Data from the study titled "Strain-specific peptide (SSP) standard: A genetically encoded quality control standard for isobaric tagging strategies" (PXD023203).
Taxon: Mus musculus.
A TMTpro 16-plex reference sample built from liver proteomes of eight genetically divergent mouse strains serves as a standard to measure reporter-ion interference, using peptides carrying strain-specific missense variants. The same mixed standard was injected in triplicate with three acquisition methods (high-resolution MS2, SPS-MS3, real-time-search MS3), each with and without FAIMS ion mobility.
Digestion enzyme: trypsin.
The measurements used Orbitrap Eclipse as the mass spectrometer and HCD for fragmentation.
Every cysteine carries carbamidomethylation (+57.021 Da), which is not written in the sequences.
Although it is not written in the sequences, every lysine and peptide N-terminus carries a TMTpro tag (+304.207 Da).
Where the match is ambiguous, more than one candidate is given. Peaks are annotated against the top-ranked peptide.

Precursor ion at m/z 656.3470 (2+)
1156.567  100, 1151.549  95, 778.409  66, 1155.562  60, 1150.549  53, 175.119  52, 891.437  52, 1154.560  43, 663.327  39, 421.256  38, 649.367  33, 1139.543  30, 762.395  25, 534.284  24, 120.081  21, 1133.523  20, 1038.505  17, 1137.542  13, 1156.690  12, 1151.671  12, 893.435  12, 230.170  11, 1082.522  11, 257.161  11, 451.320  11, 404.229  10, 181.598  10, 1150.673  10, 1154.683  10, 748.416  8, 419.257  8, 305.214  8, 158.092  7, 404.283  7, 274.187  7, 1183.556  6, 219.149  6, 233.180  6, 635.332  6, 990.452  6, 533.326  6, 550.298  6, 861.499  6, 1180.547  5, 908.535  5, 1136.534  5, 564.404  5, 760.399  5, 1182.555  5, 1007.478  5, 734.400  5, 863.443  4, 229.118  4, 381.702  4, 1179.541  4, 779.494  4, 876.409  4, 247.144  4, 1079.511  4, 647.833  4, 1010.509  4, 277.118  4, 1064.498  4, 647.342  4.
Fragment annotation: 175.119 is y1, 274.187 is y2, 421.256 is y3, 550.298 is y4, 649.367 is y5, 778.409 is y6, 893.435 is y7, 419.257 is b1, 534.284 is b2, 663.327 is b3, 762.395 is b4, 891.437 is b5, 1038.505 is b6, 158.092 is y1-NH3, 257.161 is y2-NH3, 404.229 is y3-NH3, 760.399 is y6-H2O, 876.409 is y7-NH3, 635.332 is a3, 734.400 is a4, 863.443 is a5, 1010.509 is a6, 647.342 is precursor-H2O++, 647.833 is precursor-NH3++, 219.149 is int(FV-CO), 229.118 is int(EV), 247.144 is int(FV), 277.118 is int(EF), 120.081 is F immonium, 305.214 is cleaved tag
Candidate peptides: {"NDEVEFVR": "99%"}
Elemental formula: C51[13C]7H91N13[15N]2O19
Theoretical neutral mass: 1310.6791 Da
Share of listed intensity explained: 45%
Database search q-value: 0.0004
Protein match: Uricase (Uox, P25688)
Position in protein: 11-18
Organism: Mus musculus
Measured neutral mass: 1310.679 Da
Order not fixed by the main ion series: none